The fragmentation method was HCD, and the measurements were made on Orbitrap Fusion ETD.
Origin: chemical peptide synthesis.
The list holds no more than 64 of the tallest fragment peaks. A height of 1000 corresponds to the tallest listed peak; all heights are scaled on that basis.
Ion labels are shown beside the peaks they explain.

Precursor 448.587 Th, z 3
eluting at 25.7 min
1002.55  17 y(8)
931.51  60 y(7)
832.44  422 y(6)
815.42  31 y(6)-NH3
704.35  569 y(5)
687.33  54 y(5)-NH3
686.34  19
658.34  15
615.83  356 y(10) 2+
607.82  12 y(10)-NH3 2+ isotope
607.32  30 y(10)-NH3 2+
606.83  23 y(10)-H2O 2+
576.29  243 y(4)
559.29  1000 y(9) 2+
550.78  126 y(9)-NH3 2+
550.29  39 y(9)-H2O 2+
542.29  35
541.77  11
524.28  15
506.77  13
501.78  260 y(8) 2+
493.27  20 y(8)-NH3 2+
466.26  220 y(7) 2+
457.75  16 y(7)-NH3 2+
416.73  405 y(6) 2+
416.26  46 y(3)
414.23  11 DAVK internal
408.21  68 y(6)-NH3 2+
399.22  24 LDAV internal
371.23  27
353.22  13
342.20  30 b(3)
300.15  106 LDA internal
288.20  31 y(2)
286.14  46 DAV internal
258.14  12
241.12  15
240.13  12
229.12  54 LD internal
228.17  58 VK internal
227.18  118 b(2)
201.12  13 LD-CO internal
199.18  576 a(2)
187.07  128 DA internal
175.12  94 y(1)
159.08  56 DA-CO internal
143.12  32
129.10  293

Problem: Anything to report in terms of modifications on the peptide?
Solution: The answer is yes: carbamidomethylation on C8.

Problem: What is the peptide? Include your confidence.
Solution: LLDAVKQC(+57.02)QIR
Estimated confidence: secure